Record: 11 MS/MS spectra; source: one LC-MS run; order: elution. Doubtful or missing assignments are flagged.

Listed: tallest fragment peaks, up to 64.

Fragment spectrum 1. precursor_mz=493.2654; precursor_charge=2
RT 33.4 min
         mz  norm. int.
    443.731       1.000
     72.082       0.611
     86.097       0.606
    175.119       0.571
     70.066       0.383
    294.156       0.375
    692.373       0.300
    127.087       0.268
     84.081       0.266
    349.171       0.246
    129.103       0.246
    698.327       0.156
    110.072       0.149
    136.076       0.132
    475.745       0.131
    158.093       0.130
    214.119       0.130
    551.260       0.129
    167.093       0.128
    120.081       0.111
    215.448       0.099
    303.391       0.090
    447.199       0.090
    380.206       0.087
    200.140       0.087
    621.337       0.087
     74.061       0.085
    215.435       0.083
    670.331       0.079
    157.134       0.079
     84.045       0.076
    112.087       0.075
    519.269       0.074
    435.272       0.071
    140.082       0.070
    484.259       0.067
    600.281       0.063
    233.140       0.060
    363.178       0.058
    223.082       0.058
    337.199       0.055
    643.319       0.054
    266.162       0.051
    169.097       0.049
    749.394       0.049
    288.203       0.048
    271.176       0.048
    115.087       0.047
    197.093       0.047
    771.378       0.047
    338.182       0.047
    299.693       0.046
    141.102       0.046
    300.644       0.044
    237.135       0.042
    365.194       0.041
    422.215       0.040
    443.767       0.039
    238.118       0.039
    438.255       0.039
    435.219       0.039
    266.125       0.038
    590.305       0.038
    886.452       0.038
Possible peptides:
  VH[Carbamidomethyl]AGEFLR 0.75
What each peak is: 72.082 = imm. V, 84.045 = imm. E-H2O, 86.097 = imm. L/I, 110.072 = imm. H, 112.087 = imm. R-NH3, 120.081 = imm. F, 158.093 = y1-NH3+, 175.119 = y1+, 266.125 = internal H[Carbamidomethyl]A, 266.162 = a2+, 271.176 = y2-NH3+, 288.203 = y2+, 294.156 = b2+, 337.199 = a3+, 365.194 = b3+, 422.215 = b4+, 435.219 = y7-NH3++, 435.272 = y3+, 443.731 = y7++, 484.259 = precursor-H2O++, 551.260 = b5+, 621.337 = y5+, 670.331 = a6+, 692.373 = y6+, 698.327 = b6+, 886.452 = y7+

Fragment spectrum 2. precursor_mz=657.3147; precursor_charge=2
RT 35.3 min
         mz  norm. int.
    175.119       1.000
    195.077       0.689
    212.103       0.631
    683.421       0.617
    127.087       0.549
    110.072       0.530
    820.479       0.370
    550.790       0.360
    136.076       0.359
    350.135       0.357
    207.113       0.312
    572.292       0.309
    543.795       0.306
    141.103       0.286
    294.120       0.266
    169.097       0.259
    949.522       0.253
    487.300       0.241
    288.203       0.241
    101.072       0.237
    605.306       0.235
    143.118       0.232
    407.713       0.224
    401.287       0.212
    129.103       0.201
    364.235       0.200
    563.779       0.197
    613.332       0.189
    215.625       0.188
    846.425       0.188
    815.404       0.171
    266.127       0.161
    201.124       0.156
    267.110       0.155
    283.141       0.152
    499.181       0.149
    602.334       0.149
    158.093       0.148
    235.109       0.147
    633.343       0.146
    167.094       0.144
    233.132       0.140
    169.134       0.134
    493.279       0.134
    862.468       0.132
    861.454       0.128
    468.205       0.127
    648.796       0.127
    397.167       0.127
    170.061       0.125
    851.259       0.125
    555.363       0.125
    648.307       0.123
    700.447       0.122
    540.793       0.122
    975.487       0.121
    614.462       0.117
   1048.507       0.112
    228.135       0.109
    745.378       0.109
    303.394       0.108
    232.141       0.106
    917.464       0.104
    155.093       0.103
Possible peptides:
  H[Carbamidomethyl]AMATGNWVGGR 0.55
  [Carbamidomethyl]-HAMATGNWVGGR 0.15
Too few site-determining ions to place the modification firmly.
What each peak is for the leading candidate: 110.072 = imm. H, 158.093 = y1-NH3+, 167.094 = a1+, 175.119 = y1+, 232.141 = y2+, 266.127 = b2+, 397.167 = b3+, 468.205 = b4+, 648.307 = precursor-H2O++, 648.796 = precursor-NH3++, 745.378 = y7+, 846.425 = y8+, 917.464 = y9+, 1048.507 = y10+

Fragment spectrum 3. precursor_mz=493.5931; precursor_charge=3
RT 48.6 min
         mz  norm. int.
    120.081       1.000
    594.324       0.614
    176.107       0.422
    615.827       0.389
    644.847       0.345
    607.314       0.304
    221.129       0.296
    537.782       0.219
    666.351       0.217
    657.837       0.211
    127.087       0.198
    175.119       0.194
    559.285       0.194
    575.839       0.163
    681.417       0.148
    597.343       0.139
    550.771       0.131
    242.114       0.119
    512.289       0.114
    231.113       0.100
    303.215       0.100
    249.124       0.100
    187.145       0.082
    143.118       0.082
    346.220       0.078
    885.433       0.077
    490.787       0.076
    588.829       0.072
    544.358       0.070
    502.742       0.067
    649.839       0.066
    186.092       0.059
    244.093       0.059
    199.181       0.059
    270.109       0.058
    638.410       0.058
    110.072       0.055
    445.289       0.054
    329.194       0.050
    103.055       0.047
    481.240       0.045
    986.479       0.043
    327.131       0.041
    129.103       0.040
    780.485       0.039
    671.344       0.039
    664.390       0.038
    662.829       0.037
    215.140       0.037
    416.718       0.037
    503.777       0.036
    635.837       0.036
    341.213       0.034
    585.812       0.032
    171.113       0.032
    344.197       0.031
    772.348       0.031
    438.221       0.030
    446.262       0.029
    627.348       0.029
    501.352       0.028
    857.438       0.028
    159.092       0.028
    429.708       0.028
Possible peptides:
  FTLLERDEEK[Carbamyl]R 0.90
What each peak is: 120.081 = imm. F, 175.119 = y1+, 187.145 = internal TL-CO, 215.140 = internal TL, 221.129 = a2+, 231.113 = b2-H2O+, 249.124 = b2+, 329.194 = y2-NH3+, 344.197 = b3-H2O+, 346.220 = y2+, 429.708 = y6-NH3++, 438.221 = y6++, 502.742 = y7++, 550.771 = y8-NH3++, 559.285 = y8++, 607.314 = y9-NH3++, 615.827 = y9++, 657.837 = y10-NH3++, 666.351 = y10++

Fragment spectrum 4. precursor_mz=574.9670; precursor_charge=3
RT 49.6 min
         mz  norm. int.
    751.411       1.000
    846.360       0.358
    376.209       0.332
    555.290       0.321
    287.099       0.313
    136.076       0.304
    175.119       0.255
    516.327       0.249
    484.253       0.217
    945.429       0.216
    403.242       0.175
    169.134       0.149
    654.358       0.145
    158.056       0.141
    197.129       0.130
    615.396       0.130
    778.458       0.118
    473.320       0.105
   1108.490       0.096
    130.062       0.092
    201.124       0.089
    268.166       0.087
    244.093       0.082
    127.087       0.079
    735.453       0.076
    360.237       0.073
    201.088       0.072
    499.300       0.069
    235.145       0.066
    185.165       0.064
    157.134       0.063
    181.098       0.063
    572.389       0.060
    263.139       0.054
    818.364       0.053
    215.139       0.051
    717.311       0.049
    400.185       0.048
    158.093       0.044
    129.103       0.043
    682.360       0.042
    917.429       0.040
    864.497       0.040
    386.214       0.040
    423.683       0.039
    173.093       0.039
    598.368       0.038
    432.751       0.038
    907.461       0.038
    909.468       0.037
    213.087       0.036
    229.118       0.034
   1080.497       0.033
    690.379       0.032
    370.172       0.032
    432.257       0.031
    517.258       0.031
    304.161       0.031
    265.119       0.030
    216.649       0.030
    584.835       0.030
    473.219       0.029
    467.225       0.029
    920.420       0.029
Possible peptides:
  ASRDESAEVYVIGK[Carbamyl]R 0.90
Organism: Methanococcus maripaludis
What each peak is: 136.076 = imm. Y, 158.093 = b3++, 175.119 = y1+, 386.214 = y3-NH3+, 403.242 = y3+, 423.683 = b8++, 473.219 = b9++, 499.300 = y4-NH3+, 516.327 = y4+, 598.368 = y5-NH3+, 615.396 = y5+, 717.311 = b7+, 778.458 = y6+, 818.364 = a8+, 846.360 = b8+, 917.429 = a9+, 945.429 = b9+, 1080.497 = a10+, 1108.490 = b10+

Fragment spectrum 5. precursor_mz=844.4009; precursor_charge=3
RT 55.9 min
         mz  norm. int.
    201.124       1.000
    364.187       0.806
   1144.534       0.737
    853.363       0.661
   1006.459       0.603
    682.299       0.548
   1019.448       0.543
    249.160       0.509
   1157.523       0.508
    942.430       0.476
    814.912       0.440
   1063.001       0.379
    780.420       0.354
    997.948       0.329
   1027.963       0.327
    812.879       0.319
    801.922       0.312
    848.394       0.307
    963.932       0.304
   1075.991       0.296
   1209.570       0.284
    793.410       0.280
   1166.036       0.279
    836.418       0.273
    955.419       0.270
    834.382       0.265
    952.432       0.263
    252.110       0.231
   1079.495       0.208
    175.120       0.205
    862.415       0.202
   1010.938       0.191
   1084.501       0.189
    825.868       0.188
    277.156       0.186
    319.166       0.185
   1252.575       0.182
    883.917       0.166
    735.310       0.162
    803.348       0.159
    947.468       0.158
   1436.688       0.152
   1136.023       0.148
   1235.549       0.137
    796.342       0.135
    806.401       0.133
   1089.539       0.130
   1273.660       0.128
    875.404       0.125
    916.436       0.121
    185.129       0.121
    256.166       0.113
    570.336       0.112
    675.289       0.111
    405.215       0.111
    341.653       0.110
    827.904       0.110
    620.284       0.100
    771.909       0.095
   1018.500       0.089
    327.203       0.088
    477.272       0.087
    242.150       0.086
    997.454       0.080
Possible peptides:
  TVYIQC[Carbamidomethyl]VGSRDEK[Carbamyl]VGNPYC[Carbamidomethyl]SR 0.70
What each peak is: 175.120 = y1+, 201.124 = b2+, 242.150 = internal IQ, 249.160 = internal YI-CO, 277.156 = internal YI, 341.653 = y5++, 364.187 = b3+, 405.215 = internal YIQ, 477.272 = b4+, 682.299 = y5+, 796.342 = y6+, 825.868 = y14-NH3++, 834.382 = y14++, 853.363 = y7+, 875.404 = y15-NH3++, 883.917 = y15++, 916.436 = b16-H2O++, 952.432 = y8+, 955.419 = y16-NH3++, 963.932 = y16++, 1019.448 = y17-NH3++, 1027.963 = y17++, 1075.991 = y18-NH3++, 1084.501 = y18++, 1157.523 = y19-NH3++, 1166.036 = y19++, 1235.549 = y10-NH3+, 1252.575 = y10+

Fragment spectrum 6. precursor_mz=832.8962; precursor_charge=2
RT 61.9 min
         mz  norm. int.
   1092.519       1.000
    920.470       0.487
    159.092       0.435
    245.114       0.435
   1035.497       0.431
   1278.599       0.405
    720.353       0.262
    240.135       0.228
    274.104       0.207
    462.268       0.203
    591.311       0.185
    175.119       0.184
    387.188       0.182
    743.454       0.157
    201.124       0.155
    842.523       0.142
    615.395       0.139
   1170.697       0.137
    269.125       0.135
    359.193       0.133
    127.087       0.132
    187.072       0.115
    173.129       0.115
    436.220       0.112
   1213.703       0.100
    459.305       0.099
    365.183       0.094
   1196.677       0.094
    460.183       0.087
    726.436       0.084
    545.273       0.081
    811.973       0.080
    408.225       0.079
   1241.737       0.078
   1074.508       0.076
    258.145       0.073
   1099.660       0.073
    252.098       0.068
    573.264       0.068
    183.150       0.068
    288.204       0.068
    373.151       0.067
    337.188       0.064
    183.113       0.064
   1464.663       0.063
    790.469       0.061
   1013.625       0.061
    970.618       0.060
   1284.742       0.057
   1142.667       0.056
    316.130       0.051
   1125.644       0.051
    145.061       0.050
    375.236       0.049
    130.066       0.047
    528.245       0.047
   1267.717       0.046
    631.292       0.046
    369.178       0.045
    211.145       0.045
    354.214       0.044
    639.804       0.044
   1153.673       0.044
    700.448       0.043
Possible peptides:
  LSGEWGN[Deamidated]SIEESSLR 0.99
What each peak is: 145.061 = internal SG, 159.092 = imm. W, 173.129 = a2+, 175.119 = y1+, 183.113 = b2-H2O+, 187.072 = internal GE, 201.124 = b2+, 240.135 = b3-H2O+, 258.145 = b3+, 274.104 = internal SGE, 288.204 = y2+, 316.130 = internal EW, 359.193 = a4+, 369.178 = b4-H2O+, 373.151 = internal GEW, 375.236 = y3+, 387.188 = b4+, 460.183 = internal SGEW, 462.268 = y4+, 545.273 = a5+, 573.264 = b5+, 591.311 = y5+, 631.292 = y11-NH3++, 639.804 = y11++, 720.353 = y6+, 920.470 = y8+, 1035.497 = y9+, 1074.508 = y10-H2O+, 1092.519 = y10+, 1278.599 = y11+, 1464.663 = y13+

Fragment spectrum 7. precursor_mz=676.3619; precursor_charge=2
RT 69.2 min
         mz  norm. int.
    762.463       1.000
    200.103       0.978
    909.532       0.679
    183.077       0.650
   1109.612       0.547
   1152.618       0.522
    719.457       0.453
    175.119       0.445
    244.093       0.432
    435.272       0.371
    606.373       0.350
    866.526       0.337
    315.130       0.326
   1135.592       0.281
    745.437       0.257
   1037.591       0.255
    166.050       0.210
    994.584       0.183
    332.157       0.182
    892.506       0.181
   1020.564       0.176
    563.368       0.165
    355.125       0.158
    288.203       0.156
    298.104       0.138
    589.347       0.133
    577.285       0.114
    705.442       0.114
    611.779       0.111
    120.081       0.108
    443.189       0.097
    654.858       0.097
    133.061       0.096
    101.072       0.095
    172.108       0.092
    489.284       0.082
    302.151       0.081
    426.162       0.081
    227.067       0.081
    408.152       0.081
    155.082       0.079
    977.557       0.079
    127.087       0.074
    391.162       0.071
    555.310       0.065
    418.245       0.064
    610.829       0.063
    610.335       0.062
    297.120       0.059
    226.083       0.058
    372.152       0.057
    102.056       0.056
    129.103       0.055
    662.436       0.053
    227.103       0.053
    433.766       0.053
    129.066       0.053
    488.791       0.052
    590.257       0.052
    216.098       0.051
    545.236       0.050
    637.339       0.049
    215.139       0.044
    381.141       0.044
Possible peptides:
  AQDQFGVK[Carbamyl]FIR 0.90
Organism: Methanococcus maripaludis
What each peak is: 101.072 = imm. Q, 120.081 = imm. F, 172.108 = a2+, 175.119 = y1+, 183.077 = b2-NH3+, 200.103 = b2+, 216.098 = internal QD-CO, 244.093 = internal QD, 288.203 = y2+, 297.120 = b3-H2O+, 298.104 = b3-NH3+, 315.130 = b3+, 372.152 = internal QDQ, 391.162 = internal DQF, 418.245 = y3-NH3+, 426.162 = b4-NH3+, 435.272 = y3+, 443.189 = b4+, 589.347 = y4-NH3+, 590.257 = b5+, 606.373 = y4+, 705.442 = y5+, 745.437 = y6-NH3+, 762.463 = y6+, 892.506 = y7-NH3+, 909.532 = y7+, 1020.564 = y8-NH3+, 1037.591 = y8+, 1135.592 = y9-NH3+, 1152.618 = y9+

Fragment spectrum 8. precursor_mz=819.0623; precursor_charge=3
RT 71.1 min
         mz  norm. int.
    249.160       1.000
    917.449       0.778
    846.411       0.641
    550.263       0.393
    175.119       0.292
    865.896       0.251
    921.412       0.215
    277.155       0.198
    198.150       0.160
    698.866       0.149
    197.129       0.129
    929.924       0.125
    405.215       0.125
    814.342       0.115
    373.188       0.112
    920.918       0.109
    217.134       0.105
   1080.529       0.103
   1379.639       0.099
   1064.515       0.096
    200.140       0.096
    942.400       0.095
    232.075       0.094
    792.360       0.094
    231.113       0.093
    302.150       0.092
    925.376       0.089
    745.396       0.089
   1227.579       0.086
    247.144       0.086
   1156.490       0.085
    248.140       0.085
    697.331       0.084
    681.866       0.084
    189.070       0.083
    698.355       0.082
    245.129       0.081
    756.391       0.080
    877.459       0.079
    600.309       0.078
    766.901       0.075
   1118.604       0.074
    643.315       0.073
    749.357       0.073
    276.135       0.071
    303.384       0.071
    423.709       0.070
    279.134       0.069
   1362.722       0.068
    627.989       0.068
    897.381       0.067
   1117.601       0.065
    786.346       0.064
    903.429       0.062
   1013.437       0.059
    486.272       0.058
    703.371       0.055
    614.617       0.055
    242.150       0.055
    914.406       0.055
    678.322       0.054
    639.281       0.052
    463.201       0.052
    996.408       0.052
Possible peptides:
  VRYIQFADSM[Oxidation]YFAPAQPYDR picked at isotope +1 0.90
What each peak is: 175.119 = y1+, 405.215 = internal YIQ, 423.709 = y7++, 550.263 = y4+, 678.322 = y5+, 749.357 = y6+, 846.411 = y7+, 917.449 = y8+, 1064.515 = y9+, 1227.579 = b10+

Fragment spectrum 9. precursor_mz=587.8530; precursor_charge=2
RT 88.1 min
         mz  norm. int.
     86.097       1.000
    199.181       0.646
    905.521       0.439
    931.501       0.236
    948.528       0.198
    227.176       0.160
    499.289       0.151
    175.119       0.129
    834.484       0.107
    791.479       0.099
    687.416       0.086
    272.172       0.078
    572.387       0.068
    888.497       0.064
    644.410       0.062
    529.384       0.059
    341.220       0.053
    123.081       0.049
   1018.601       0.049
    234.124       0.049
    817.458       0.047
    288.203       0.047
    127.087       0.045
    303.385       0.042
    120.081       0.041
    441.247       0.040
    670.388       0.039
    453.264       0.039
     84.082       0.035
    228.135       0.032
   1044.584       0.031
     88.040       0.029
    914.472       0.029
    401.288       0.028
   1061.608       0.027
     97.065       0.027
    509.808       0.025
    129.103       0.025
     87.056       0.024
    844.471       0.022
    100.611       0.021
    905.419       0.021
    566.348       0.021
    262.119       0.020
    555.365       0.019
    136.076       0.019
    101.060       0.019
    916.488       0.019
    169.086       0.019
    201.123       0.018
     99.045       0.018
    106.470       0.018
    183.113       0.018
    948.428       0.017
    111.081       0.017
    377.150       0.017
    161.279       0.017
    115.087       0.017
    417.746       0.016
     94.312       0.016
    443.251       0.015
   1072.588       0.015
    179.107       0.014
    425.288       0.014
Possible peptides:
  IINFDK[Carbamyl]LLR 0.90
What each peak is: 86.097 = imm. L/I, 87.056 = imm. N, 88.040 = imm. D, 120.081 = imm. F, 175.119 = y1+, 199.181 = a2+, 227.176 = b2+, 228.135 = internal IN, 234.124 = internal NF-CO, 262.119 = internal NF, 288.203 = y2+, 341.220 = b3+, 401.288 = y3+, 417.746 = y6++, 555.365 = y4-NH3+, 572.387 = y4+, 670.388 = y5-NH3+, 687.416 = y5+, 817.458 = y6-NH3+, 834.484 = y6+, 931.501 = y7-NH3+, 948.528 = y7+, 1044.584 = y8-NH3+, 1061.608 = y8+

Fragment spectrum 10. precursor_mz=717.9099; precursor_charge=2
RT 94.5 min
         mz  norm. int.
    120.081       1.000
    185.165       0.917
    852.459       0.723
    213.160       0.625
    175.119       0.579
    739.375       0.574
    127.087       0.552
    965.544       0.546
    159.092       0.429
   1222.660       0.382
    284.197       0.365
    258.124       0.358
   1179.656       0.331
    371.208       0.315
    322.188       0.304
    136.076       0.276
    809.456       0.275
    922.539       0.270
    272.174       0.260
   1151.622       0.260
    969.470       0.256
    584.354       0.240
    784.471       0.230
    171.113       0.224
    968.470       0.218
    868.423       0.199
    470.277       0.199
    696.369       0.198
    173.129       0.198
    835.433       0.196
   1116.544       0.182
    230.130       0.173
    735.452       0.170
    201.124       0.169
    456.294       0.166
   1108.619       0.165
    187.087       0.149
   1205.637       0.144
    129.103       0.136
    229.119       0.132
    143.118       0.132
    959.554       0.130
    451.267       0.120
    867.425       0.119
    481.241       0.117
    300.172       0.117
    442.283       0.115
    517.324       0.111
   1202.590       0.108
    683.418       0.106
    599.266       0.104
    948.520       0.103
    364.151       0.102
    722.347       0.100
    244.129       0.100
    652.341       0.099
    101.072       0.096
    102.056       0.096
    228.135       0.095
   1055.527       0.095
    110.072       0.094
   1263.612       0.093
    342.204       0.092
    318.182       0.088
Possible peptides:
  VIAWLLSKE[Carbamidomethyl]YR 0.35
  VIAWLLSK[Carbamidomethyl]EYR 0.35
Too few site-determining ions to place the modification firmly.
What each peak is for the leading candidate: 136.076 = imm. Y, 159.092 = imm. W, 173.129 = internal LS-CO, 175.119 = y1+, 185.165 = a2+, 201.124 = internal LS, 213.160 = b2+, 230.130 = internal AW-CO, 258.124 = internal AW, 272.174 = internal WL-CO, 284.197 = b3+, 300.172 = internal WL, 371.208 = internal IAW, 442.283 = a4+, 456.294 = b8++, 470.277 = b4+, 652.341 = y4+, 722.347 = y5-NH3+, 739.375 = y5+, 835.433 = y6-NH3+, 852.459 = y6+, 948.520 = y7-NH3+, 965.544 = y7+, 1151.622 = y8+, 1205.637 = y9-NH3+, 1222.660 = y9+

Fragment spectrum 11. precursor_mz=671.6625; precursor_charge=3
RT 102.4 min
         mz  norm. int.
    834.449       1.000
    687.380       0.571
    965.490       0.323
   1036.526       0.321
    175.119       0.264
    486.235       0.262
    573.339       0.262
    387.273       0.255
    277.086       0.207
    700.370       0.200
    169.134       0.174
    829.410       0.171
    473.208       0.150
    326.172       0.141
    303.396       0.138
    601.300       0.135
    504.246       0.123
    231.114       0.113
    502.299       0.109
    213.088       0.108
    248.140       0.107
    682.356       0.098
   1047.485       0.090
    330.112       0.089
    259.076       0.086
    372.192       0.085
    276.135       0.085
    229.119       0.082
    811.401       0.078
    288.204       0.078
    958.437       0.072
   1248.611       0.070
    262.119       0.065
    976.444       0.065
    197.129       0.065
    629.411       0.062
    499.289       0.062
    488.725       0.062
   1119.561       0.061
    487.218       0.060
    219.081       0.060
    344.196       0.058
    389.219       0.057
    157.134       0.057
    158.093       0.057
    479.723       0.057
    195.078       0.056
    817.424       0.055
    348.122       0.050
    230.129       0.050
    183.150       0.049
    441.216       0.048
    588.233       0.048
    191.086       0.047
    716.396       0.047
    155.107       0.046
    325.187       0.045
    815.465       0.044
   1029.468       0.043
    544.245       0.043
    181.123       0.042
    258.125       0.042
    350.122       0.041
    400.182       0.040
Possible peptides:
  QFLDPVEM[Oxidation]AMFNADVIR picked at isotope +1 0.99
Organism: Methanococcus maripaludis
What each peak is: 158.093 = y1-NH3+, 169.134 = internal PV-CO, 175.119 = y1+, 191.086 = internal M[Oxidation]A-CO, 197.129 = internal PV, 213.088 = internal DP, 219.081 = internal M[Oxidation]A, 229.119 = internal LD, 248.140 = a2+, 258.125 = b2-H2O+, 259.076 = internal EM[Oxidation]-H2O, 262.119 = internal FN, 276.135 = b2+, 277.086 = internal EM[Oxidation], 288.204 = y2+, 326.172 = internal LDP, 330.112 = internal EM[Oxidation]A-H2O, 344.196 = y6++, 348.122 = internal EM[Oxidation]A, 350.122 = internal M[Oxidation]AM, 372.192 = b3-NH3+, 387.273 = y3+, 389.219 = b3+, 400.182 = internal NADV, 473.208 = internal PVEM[Oxidation], 486.235 = b4-H2O+, 487.218 = b4-NH3+, 502.299 = y4+, 504.246 = b4+, 544.245 = internal PVEM[Oxidation]A, 573.339 = y5+, 601.300 = b5+, 682.356 = b6-H2O+, 687.380 = y6+, 700.370 = b6+, 811.401 = b7-H2O+, 817.424 = y7-NH3+, 829.410 = b7+, 834.449 = y7+, 958.437 = b8-H2O+, 965.490 = y8+, 976.444 = b8+, 1029.468 = b9-H2O+, 1036.526 = y9+, 1047.485 = b9+, 1119.561 = y10-CH4SO+, 1248.611 = y11-CH4SO+

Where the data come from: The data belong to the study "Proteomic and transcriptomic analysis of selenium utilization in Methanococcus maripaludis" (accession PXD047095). The sample is from Methanococcus maripaludis. Cell pellets lysed in urea/thiourea, reduced with DTT, alkylated with iodoacetamide, trypsin digested, ZipTip C18 desalted; nanoLC on Acclaim PepMap C18 with label-free DDA on a Q Exactive HF via NanoMate. Experimental condition: strain: JJ (DSM 2067); genome: CP026606; material: cells; medium: McSe medium. Digestion protease: trypsin. Fragment ions were generated by HCD.